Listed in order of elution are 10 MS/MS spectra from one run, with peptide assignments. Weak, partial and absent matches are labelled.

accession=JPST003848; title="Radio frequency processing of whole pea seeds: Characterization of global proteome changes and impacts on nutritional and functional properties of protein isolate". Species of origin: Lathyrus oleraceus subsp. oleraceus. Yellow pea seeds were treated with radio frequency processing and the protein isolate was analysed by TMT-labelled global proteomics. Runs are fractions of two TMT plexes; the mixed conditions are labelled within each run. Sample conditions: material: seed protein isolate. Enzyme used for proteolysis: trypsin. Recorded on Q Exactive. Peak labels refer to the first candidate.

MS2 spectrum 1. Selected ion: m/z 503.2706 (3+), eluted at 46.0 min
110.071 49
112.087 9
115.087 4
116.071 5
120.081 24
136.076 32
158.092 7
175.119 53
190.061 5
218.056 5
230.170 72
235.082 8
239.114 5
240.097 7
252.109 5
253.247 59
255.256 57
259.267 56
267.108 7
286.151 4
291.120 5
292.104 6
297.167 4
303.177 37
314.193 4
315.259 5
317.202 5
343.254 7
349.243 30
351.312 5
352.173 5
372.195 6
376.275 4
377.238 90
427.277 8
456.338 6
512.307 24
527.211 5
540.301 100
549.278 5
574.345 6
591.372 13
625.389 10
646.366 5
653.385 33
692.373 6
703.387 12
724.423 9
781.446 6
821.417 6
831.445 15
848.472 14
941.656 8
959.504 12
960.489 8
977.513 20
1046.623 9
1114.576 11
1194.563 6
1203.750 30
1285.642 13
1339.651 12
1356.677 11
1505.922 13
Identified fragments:
| m/z | ion |
|---|---|
| 230.170 | intact tag |
| 175.119 | y1 |
| 120.081 | imm F |
| 959.504 | b8 |
| 703.387 | y6 |
| 112.087 | imm R-NH3 |
| 158.092 | y1-NH3 |
| 646.366 | y5 |
| 317.202 | b1 |
Peptide: [+229.1629]-SVSSQSGPFNLR 0.40; or another sequence or form 0.60

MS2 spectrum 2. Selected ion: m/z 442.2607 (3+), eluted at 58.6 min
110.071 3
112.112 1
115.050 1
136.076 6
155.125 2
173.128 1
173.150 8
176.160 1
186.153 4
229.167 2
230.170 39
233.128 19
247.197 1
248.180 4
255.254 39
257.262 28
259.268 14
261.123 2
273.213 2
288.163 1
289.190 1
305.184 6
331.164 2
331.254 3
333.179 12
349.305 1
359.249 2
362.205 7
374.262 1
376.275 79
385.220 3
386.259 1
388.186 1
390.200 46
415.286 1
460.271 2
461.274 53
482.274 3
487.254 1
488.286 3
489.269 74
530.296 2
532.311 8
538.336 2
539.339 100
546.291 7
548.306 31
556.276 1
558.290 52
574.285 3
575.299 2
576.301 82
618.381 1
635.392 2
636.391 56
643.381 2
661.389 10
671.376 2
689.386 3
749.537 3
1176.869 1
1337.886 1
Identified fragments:
| m/z | ion |
|---|---|
| 539.339 | y2 |
| 576.301 | b4 |
| 376.275 | y1 |
| 489.269 | b3 |
| 636.391 | y3 |
| 461.274 | a3 |
| 558.290 | b4-H2O |
| 390.200 | b2 |
| 230.170 | intact tag |
| 548.306 | a4 |
| 233.128 | int PY-CO |
| 333.179 | b1 |
| 661.389 | a5 |
| 362.205 | a2 |
| 305.184 | a1 |
| 136.076 | imm Y |
| 689.386 | b5 |
| 488.286 | y7-NH3^2+ |
| 359.249 | y1-NH3 |
| 671.376 | b5-H2O |
| 261.123 | int PY |
| 618.381 | y3-H2O |
Peptide: [+229.1629]-CGVSIPYK[+229.1629] 0.90

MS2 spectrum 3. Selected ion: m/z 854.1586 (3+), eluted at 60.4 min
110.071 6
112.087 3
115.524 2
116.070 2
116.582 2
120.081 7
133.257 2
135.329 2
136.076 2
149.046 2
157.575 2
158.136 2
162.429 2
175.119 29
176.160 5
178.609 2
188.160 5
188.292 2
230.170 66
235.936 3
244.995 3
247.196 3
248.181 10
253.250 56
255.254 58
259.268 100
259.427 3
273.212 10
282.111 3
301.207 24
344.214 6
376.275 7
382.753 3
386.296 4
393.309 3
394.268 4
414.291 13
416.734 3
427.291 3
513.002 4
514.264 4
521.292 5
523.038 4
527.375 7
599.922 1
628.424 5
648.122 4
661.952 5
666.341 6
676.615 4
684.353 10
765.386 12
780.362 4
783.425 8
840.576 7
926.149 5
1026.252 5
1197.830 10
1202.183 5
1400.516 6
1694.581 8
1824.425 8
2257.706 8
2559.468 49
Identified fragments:
| m/z | ion |
|---|---|
| 230.170 | intact tag |
| 2559.468 | precursor |
| 175.119 | y1 |
| 301.207 | b1 |
| 414.291 | b2 |
| 765.386 | y6 |
| 1197.830 | b7 |
| 273.212 | a1 |
| 840.576 | b6 |
| 120.081 | imm F |
| 527.375 | b3 |
| 628.424 | b4 |
| 386.296 | a2 |
| 514.264 | y4-NH3 |
| 427.291 | int ILTV |
| 112.087 | imm R-NH3 |
Peptide: [+229.1629]-AILTVLK[+229.1629]PNDRDSFNLER via the M+1 peak 0.50; or [+229.1629]-AILTVLK[+229.1629]PNDRN[+0.9840]SFNIER via the M+1 peak 0.20; or [+229.1629]-AILTVLK[+229.1629]PDDRNSFNLER via the M+1 peak 0.10; or another sequence or form 0.20

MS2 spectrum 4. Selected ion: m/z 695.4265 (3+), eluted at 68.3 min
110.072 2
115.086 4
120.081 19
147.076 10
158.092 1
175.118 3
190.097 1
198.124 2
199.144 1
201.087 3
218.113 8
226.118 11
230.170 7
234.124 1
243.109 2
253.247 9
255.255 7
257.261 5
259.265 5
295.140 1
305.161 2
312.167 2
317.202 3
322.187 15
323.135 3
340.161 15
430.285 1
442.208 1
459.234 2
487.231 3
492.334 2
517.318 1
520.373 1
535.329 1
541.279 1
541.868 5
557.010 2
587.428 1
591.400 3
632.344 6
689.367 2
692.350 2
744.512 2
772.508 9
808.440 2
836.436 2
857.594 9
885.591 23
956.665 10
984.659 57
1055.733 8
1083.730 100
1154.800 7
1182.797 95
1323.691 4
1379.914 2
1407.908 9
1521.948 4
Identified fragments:
| m/z | ion |
|---|---|
| 1083.730 | b6 |
| 1182.797 | b7 |
| 984.659 | b5 |
| 885.591 | b4 |
| 120.081 | imm F |
| 340.161 | int PQN |
| 226.118 | int PQ |
| 956.665 | a5 |
| 147.076 | y1 |
| 1407.908 | b9 |
| 857.594 | a4 |
| 772.508 | b3 |
| 218.113 | y2 |
| 1055.733 | a6 |
| 230.170 | intact tag |
| 1154.800 | a7 |
| 1521.948 | b10 |
| 487.231 | int PQNF |
| 201.087 | y2-NH3 |
| 1379.914 | a9 |
| 198.124 | int PQ-CO |
| 243.109 | int QN |
| 744.512 | a3 |
| 587.428 | b1 |
| 199.144 | int VV |
Peptide: [+229.1629]-K[+229.1629]GQLVVVPQNFVVAQ 0.99
Calculated monoisotopic mass: 2083.2559 Da
Bond coverage: 10 of 14

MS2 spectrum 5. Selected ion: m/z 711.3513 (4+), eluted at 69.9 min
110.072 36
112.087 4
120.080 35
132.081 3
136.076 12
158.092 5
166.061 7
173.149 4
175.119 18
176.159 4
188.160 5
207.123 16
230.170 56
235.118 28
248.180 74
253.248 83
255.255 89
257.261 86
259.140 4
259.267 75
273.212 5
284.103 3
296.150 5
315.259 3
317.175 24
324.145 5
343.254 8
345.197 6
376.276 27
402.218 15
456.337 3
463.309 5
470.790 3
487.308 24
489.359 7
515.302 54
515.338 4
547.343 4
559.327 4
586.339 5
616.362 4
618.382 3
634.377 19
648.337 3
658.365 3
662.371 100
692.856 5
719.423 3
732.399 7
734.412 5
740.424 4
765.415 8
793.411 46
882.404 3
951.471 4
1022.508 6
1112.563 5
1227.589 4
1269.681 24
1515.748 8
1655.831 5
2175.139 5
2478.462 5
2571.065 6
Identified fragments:
| m/z | ion |
|---|---|
| 662.371 | b4 |
| 230.170 | intact tag |
| 515.302 | b3 |
| 793.411 | b5 |
| 110.072 | imm H |
| 120.080 | imm F |
| 487.308 | a3 |
| 634.377 | a4 |
| 175.119 | y1 |
| 402.218 | b2 |
| 136.076 | imm Y |
| 765.415 | a5 |
| 345.197 | b1 |
| 158.092 | y1-NH3 |
| 112.087 | imm R-NH3 |
Peptide: [+229.1629]-DGIFMPHWNMNANSVM[+15.9949]YVTRGR via the M+1 peak 0.40; or [+229.1629]-DGIFMPHWNM[+15.9949]NANSVMYVTRGR via the M+1 peak 0.30; or another sequence or form 0.30

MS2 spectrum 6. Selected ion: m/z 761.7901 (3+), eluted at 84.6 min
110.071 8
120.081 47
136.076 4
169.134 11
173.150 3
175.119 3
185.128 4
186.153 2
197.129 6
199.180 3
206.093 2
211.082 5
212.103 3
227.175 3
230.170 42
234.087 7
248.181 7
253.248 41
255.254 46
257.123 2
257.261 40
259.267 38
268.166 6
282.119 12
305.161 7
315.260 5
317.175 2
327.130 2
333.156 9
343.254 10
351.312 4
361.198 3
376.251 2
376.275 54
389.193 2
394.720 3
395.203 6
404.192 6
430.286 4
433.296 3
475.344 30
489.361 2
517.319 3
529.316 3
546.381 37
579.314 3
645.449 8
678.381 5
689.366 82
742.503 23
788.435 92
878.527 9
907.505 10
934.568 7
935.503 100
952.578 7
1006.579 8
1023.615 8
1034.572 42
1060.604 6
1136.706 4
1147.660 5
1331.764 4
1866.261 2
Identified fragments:
| m/z | ion |
|---|---|
| 935.503 | b7 |
| 788.435 | b6 |
| 689.366 | b5 |
| 376.275 | y1 |
| 120.081 | imm F |
| 230.170 | intact tag |
| 1034.572 | b8 |
| 546.381 | y3 |
| 475.344 | y2 |
| 742.503 | y5 |
| 282.119 | int AGH[+15.9949] |
| 169.134 | int PV-CO |
| 907.505 | a7 |
| 343.254 | b1 |
| 878.527 | y6-NH3 |
| 645.449 | y4 |
| 110.071 | imm H |
| 1023.615 | y8 |
| 1006.579 | y8-NH3 |
| 952.578 | y7 |
| 197.129 | int PV |
| 268.166 | int PVA |
| 395.203 | int LAGH[+15.9949] |
| 211.082 | int GH[+15.9949] |
| 1147.660 | b9 |
| 315.260 | a1 |
| 430.286 | b2 |
| 185.128 | int LA |
| 1136.706 | y9 |
| 227.175 | int IL |
| 517.319 | b3 |
| 199.180 | int IL-CO |
Peptide: [+229.1629]-LSSGDVFVILAGH[+15.9949]PVAVK[+229.1629] 0.75; or another sequence or form 0.25

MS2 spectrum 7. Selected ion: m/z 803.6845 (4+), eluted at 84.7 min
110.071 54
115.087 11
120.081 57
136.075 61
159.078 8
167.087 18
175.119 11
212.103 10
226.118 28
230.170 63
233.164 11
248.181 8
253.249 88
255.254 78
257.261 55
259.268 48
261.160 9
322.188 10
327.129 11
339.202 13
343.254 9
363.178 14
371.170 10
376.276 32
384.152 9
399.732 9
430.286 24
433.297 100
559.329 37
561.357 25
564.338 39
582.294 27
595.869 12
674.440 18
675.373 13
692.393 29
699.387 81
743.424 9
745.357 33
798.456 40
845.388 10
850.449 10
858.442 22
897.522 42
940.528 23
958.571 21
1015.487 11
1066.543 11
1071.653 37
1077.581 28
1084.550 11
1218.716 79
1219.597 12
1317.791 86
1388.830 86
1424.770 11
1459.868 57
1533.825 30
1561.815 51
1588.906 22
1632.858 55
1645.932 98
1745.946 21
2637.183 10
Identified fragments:
| m/z | ion |
|---|---|
| 433.297 | y2 |
| 230.170 | intact tag |
| 136.075 | imm Y |
| 120.081 | imm F |
| 1632.858 | b14 |
| 110.071 | imm H |
| 1561.815 | b13 |
| 564.338 | y3 |
| 376.276 | y1 |
| 1533.825 | a13 |
| 1745.946 | b15 |
| 675.373 | y4-NH3 |
| 327.129 | int PND |
| 1084.550 | b8 |
| 1066.543 | b8-H2O |
| 1424.770 | b12 |
| 850.449 | b6 |
| 322.188 | int HAI |
| 384.152 | int GPND |
Peptide: [+229.1629]-VSFETGFSLLGGHAIYLGPNDIQMGK[+229.1629] via the M+2 peak 0.85; or another sequence or form 0.15
Calculated monoisotopic mass: 3208.6997 Da
Bond coverage: 9 of 25

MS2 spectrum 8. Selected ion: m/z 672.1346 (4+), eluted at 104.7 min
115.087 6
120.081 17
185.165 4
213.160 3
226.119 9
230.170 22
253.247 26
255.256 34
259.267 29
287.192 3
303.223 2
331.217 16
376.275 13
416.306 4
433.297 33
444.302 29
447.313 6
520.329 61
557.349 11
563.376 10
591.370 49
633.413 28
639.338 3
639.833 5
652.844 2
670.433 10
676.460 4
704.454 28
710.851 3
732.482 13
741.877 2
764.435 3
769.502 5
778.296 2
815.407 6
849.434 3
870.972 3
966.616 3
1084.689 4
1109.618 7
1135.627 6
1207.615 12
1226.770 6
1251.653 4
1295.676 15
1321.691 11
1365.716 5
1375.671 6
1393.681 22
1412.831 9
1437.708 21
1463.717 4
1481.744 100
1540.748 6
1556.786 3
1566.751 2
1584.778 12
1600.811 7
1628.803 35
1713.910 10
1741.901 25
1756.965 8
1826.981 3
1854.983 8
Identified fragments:
| m/z | ion |
|---|---|
| 520.329 | y3 |
| 591.370 | b3 |
| 433.297 | y2 |
| 444.302 | b2 |
| 704.454 | b4 |
| 633.413 | y4 |
| 230.170 | intact tag |
| 120.081 | imm F |
| 331.217 | b1 |
| 732.482 | y5 |
| 376.275 | y1 |
| 563.376 | a3 |
| 416.306 | a2 |
| 676.460 | a4 |
| 303.223 | a1 |
Peptide: [+229.1629]-TLFLPQC[+45.9877]TDADFILVVLSGK[+229.1629] via the M+1 peak 0.90

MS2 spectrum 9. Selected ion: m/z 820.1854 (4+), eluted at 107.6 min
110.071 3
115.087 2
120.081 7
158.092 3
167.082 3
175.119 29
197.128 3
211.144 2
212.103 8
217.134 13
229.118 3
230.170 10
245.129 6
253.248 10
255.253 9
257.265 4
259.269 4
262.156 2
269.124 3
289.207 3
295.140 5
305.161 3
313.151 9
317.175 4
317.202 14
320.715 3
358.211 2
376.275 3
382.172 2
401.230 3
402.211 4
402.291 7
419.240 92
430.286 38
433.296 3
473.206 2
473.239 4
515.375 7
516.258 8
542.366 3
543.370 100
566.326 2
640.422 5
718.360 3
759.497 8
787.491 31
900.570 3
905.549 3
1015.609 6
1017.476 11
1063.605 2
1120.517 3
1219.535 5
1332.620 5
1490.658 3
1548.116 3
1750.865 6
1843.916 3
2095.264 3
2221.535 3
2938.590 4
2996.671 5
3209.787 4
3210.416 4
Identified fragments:
| m/z | ion |
|---|---|
| 543.370 | b3 |
| 419.240 | y3 |
| 430.286 | b2 |
| 787.491 | b5 |
| 175.119 | y1 |
| 317.202 | b1 |
| 217.134 | int PF-CO |
| 230.170 | intact tag |
| 313.151 | int PNT |
| 212.103 | int PN |
| 516.258 | y4-H2O |
| 759.497 | a5 |
| 402.291 | a2 |
| 515.375 | a3 |
| 120.081 | imm F |
| 1750.865 | y14 |
| 1015.609 | b7 |
| 245.129 | int PF |
| 640.422 | b4 |
| 295.140 | int PNT-H2O |
| 473.239 | int PFID |
| 402.211 | y3-NH3 |
| 158.092 | y1-NH3 |
| 401.230 | y3-H2O |
| 900.570 | b6 |
| 305.161 | y2-NH3 |
| 718.360 | y11^2+ |
| 229.118 | int ID |
| 289.207 | a1 |
| 211.144 | int LP |
| 358.211 | int LPF |
Peptide: [+229.1629]-SLLPFIDSPNTLLSDLWSDRFPDPFR 0.90
Calculated monoisotopic mass: 3276.7022 Da
Bond coverage: 11 of 25

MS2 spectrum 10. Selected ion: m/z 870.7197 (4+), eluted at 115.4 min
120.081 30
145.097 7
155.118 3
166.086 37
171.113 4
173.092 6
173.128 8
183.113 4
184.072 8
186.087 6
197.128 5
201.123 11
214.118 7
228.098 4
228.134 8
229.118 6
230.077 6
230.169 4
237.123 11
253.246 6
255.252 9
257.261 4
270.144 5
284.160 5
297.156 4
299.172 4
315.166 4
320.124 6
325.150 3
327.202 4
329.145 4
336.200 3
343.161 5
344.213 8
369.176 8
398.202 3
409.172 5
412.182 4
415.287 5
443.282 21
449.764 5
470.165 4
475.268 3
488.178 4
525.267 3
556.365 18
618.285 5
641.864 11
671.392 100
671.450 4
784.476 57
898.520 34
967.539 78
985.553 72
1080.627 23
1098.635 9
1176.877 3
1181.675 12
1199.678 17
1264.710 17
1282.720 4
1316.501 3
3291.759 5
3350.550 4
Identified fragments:
| m/z | ion |
|---|---|
| 671.392 | b4 |
| 967.539 | b7-H2O |
| 985.553 | b7 |
| 784.476 | b5 |
| 166.086 | y1 |
| 898.520 | b6 |
| 120.081 | imm F |
| 1080.627 | b8-H2O |
| 443.282 | b2 |
| 556.365 | b3 |
| 1199.678 | b9 |
| 1181.675 | b9-H2O |
| 237.123 | y2 |
| 201.123 | int SL |
| 1098.635 | b8 |
| 344.213 | b1 |
| 228.134 | int IN |
| 173.128 | int SL-CO |
| 214.118 | int VGG |
| 145.097 | int TA-CO |
| 186.087 | int GQ |
| 320.124 | int GFD |
| 173.092 | int TA |
| 229.118 | int LD |
| 230.077 | int DN |
| 343.161 | int DIN |
| 415.287 | a2 |
| 315.166 | int INS |
| 327.202 | int GGVI |
| 1282.720 | b10-H2O |
| 299.172 | int IGQ |
| 183.113 | int SL-H2O |
| 230.169 | intact tag |
| 329.145 | int VDN |
| 171.113 | int IG |
| 297.156 | int INS-H2O |
Peptide: [+229.1629]-NVLDINSLTTVGGVIGQGFDILGSTVDNLTAF 0.90
Calculated monoisotopic mass: 3478.8398 Da
Bond coverage: 11 of 31